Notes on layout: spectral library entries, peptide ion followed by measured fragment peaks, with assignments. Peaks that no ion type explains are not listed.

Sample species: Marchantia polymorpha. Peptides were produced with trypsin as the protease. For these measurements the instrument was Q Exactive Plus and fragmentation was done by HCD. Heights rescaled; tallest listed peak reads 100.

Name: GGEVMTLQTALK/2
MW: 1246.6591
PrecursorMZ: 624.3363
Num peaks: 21
101.071 12 immonium Q
102.055 31 immonium E
104.053 8 immonium M
115.050 46 b2
129.102 17 y1-H2O
130.086 7 y1-NH3
147.113 27 y1
216.097 13 a3
244.092 100 b3
260.196 11 y2
315.166 20 a4
331.232 8 y3
343.161 22 b4
343.197 6 internal-TLQ
432.281 13 y4
560.339 13 y5
673.423 23 y6
774.470 62 y7
887.494 6 y8-H2O
905.510 77 y8
1004.585 20 y9
How sure: almost certain

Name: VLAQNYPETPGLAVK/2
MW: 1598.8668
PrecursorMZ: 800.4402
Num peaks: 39
101.071 4 immonium Q
129.102 2 y1-H2O
130.086 2 y1-NH3
136.075 4 immonium Y
147.112 5 y1
185.164 21 a2
200.102 12 internal-AQ
213.159 25 b2
243.108 6 internal-QN
246.181 4 y2
250.117 4 internal-NY-CO
278.112 4 internal-NY
284.196 6 b3
313.186 4 internal-LAQ
314.145 12 internal-AQN
317.217 6 y3
328.150 3 internal-PET
339.203 4 internal-PGLA
406.172 3 internal-QNY
412.254 3 b4
438.273 5 internal-PGLAV
456.262 7 y9²⁺
477.208 5 internal-AQNY
509.271 8 b5-NH3
526.294 4 b5
584.375 31 y6
595.307 2 internal-PETPGL
649.838 6 y12-H2O²⁺
672.332 4 b6-NH3
685.423 10 y7
689.359 7 b6
814.467 5 y8
893.508 4 y9-H2O
911.517 100 y9
1074.584 25 y10
1171.591 3 y11-NH3
1188.623 22 y11
1316.672 3 y12
1387.725 7 y13
How sure: almost certain

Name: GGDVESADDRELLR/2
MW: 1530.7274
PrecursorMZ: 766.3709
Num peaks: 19
112.086 4 immonium R-NH3
158.092 5 y1-NH3
175.118 35 y1
230.078 11 b3
301.150 16 a4
329.144 9 b4
401.284 10 y3
458.191 7 b5
530.330 6 y4
537.779 27 y9²⁺
651.834 100 y11²⁺
686.431 15 y5
757.360 17 prec-H2O²⁺
801.452 8 y6
899.461 6 y7-NH3
1057.517 16 y9-NH3
1186.566 10 y10-NH3
1244.519 7 b12
1357.606 10 b13
How sure: almost certain

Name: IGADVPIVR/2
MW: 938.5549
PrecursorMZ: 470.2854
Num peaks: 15
112.087 14 immonium R-NH3
143.117 7 a2
171.112 39 b2
175.119 21 y1
242.664 6 y4²⁺
244.092 8 internal-GAD
343.161 8 internal-GADV
357.176 10 b4
425.237 5 internal-DVPI
467.298 8 y4-NH3
484.324 75 y4
583.394 45 y5
698.418 25 y6
769.456 26 y7
826.476 100 y8
How sure: almost certain

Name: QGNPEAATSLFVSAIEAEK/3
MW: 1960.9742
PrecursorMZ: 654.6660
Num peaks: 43
120.081 100 immonium F
129.102 5 y1-H2O
130.086 5 y1-NH3
147.113 10 y1
186.087 5 b2
201.086 3 internal-EA
219.149 16 internal-FV-CO
227.102 6 internal-PE
247.143 7 internal-FV
258.145 7 y2-H2O
276.156 7 y2
283.103 9 b3-NH3
298.140 8 internal-PEA
300.128 6 b3
347.192 19 y3
369.177 5 internal-PEAA
401.203 5 internal-SAIE
458.225 5 y4-H2O
476.233 33 y4
509.200 6 b5-NH3
526.224 5 b5
579.253 3 b6-H2O
580.234 9 b6-NH3
589.319 20 y5
597.262 15 b6
651.273 10 b7-NH3
660.354 25 y6
668.299 11 b7
747.387 91 y7
751.338 8 b8-H2O
752.322 4 b8-NH3
769.348 4 b8
838.368 21 b9-H2O
846.456 49 y8
856.377 10 b9
951.450 13 b10-H2O
969.464 11 b10
993.524 44 y9
1098.521 4 b11-H2O
1099.503 3 b11-NH3
1106.613 6 y10
1116.528 5 b11
1193.640 5 y11
How sure: almost certain